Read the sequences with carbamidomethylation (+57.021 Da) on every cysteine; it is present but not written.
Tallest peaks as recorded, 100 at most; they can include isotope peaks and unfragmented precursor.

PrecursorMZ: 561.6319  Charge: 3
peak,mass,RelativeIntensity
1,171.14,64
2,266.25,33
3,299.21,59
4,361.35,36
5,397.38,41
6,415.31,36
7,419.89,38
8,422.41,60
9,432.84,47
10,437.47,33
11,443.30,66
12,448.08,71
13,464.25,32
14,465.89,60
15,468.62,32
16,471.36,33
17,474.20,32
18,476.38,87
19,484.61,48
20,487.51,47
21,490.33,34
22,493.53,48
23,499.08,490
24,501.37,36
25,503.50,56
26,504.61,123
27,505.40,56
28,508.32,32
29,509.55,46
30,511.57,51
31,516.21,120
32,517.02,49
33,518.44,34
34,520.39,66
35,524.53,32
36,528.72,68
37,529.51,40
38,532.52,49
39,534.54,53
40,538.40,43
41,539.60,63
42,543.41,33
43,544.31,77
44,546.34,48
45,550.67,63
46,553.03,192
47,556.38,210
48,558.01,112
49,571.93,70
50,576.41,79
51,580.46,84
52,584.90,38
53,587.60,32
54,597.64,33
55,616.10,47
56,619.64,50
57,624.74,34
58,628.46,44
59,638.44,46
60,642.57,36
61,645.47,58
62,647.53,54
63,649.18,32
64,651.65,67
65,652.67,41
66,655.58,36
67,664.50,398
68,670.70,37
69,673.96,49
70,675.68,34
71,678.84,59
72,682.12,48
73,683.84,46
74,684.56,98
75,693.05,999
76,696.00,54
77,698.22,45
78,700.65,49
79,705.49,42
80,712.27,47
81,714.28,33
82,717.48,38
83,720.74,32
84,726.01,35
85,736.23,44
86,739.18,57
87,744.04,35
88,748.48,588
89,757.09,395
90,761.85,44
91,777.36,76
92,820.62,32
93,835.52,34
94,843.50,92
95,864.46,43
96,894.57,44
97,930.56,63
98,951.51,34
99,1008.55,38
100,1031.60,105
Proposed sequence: GIQGPAQTSPKDEAKR
Est. probability: 99%
Molecular formula: C70H119N23O25
Mass error: -0.5 ppm
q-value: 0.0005
Taxon: Pogona vitticeps
Measured neutral mass: 1681.874 Da
Order taken from the database: G1-I2, P5-A6, P10-R16
Peaks accounted for:
  843.50 y7
  930.56 y8
  1031.60 y9
  516.21 y9++
  580.46 y10++
  664.50 y12++
  693.05 y13++
  757.09 y14++
  171.14 b2
  299.21 b3
  499.08 y14-H2O+++

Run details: Sample origin: Pogona vitticeps. For digestion, trypsin was used. The spectra were recorded on Orbitrap Fusion Lumos. MS2 resolution: low (0.5 m/z tolerance).